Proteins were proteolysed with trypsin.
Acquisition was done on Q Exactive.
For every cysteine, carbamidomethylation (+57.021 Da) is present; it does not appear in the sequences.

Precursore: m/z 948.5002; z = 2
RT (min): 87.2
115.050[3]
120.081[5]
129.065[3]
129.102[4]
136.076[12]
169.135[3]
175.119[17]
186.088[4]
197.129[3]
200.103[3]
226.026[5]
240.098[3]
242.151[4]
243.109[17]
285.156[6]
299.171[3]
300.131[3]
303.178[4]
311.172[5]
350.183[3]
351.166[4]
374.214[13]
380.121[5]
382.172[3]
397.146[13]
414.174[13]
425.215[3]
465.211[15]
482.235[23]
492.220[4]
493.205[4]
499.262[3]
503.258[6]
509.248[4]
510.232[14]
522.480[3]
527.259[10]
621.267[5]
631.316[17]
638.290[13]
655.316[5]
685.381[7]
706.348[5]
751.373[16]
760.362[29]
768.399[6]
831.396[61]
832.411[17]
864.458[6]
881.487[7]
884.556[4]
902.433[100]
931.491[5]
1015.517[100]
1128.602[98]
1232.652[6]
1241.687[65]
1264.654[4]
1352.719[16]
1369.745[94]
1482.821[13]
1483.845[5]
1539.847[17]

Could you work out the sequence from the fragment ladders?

The precursor at m/z 948.5002 with charge 2+ has a neutral mass of 1894.986 Da.

y ions: C-terminus first, starting mass water plus a proton (19.018):
y1 175.119: +156.101 = R
y2 303.178: +128.059 = Q
y3 374.214: +71.036 = A
y4 503.258: +129.044 = E
y5 631.316: +128.058 = Q
y6 760.362: +129.046 = E
y7 831.396: +71.034 = A
y8 902.433: +71.037 = A
y9 1015.517: +113.084 = L/I
y10 1128.602: +113.085 = L/I
y11 1241.687: +113.085 = L/I
y12 1369.745: +128.058 = Q
y13 1482.821: +113.076 = L/I
y14 1539.847: +57.026 = G
From the last y ion to the intact peptide (MH+): 356.15 = an unread stretch

b ladder from the N-terminus, baseline proton = 1.007:
b ion 115.050: +114.043 = maybe N, or G + G
b ion 243.109: +128.059 = Q
b ion 414.174: +171.065 = perhaps G + N (order unknown)
b ion 527.259: +113.085 = L/I
b ion 655.316: +128.057 = Q
b ion 768.399: +113.083 = L/I
b ion 881.487: +113.088 = L/I

Given the precursor mass, the b ion at 243.109 and the y ion at 1539.847 break bonds that are 114.04 apart: N

From these steps alone: (114.043 Da)QNGLQLLLAAEQEAQR. L stands for leucine or isoleucine, which have the same mass.

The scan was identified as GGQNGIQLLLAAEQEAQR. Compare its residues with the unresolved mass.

The gap of 114.043 is GG, calculated 114.043.
Its calculated mass is 1894.986 Da, and the precursor gives 1894.986.

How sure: 0.99
Peak labels: 115.05 -> b2, 175.12 -> y1, 186.09 -> int(GQ), 200.10 -> int(AQ), 242.15 -> int(IQ), 243.11 -> b3, 285.16 -> int(NGI), 299.17 -> int(GIQ), 300.13 -> int(GQN), 303.18 -> y2, 374.21 -> y3, 397.15 -> b5-17, 414.17 -> b5, 499.26 -> y9-18^2, 503.26 -> y4, 509.25 -> b6-18, 510.23 -> b6-17, 527.26 -> b6, 631.32 -> y5, 638.29 -> b7-17, 655.32 -> b7, 685.38 -> y12^2, 751.37 -> b8-17, 760.36 -> y6, 768.40 -> b8, 831.40 -> y7, 864.46 -> b9-17, 881.49 -> b9, 902.43 -> y8, 1015.52 -> y9, 1128.60 -> y10, 1241.69 -> y11, 1352.72 -> y12-17, 1369.75 -> y12, 1482.82 -> y13, 1539.85 -> y14